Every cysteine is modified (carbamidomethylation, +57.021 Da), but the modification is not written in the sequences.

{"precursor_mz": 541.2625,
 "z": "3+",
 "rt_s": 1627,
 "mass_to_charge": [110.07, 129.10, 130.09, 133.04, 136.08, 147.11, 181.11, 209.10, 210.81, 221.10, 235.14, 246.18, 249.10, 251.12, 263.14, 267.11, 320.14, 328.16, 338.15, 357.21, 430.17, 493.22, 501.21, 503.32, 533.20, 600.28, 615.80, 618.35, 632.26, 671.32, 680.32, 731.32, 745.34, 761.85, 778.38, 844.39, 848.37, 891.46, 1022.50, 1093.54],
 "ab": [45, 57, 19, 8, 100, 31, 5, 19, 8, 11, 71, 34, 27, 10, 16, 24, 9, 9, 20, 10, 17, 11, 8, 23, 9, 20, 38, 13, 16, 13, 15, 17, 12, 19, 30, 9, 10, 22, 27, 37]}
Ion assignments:
- imm(Y), 136.08
- a2, 235.14
- y1-H2O, 129.10
- imm(H), 110.07
- y10^2, 615.80
- y9, 1093.54
- y2, 246.18
- y1, 147.11
- y6, 778.38
- y8, 1022.50
- EH-H2O internal, 249.10
- EH internal, 267.11
- y4, 503.32
- y7, 891.46
- EHA internal, 338.15
- b5, 600.28
- y12^2, 761.85
- y1-NH3, 130.09
- HA internal, 209.10
- YEH internal, 430.17
- b6, 731.32
- b2, 263.14
- y11^2, 680.32
- y11-H2O^2, 671.32
- y5, 618.35
- y3-H2O, 357.21
- CDKE internal, 533.20
- b7, 844.39
- EHA-H2O internal, 320.14
- YEHA internal, 501.21
- imm(C(cam)), 133.04
- HA-CO internal, 181.11
Peptide matches:
1) VYEHAMLCDKEVK: near certain, 99%
Modified residues: only the fixed ones | Formula: C70H112N18O22S2 | Bond coverage: 11 of 12 | Protein's organism: Clostridioides difficile | Order taken from the database: K10-E11

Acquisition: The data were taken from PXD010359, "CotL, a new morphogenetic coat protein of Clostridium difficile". The sample comes from Clostridioides difficile 630. Conditions of this sample: strain: 630; material: spores; extract: total spore proteins, urea 8 M. The sample was digested using trypsin. Instrument = Q Exactive HF; fragmentation = HCD.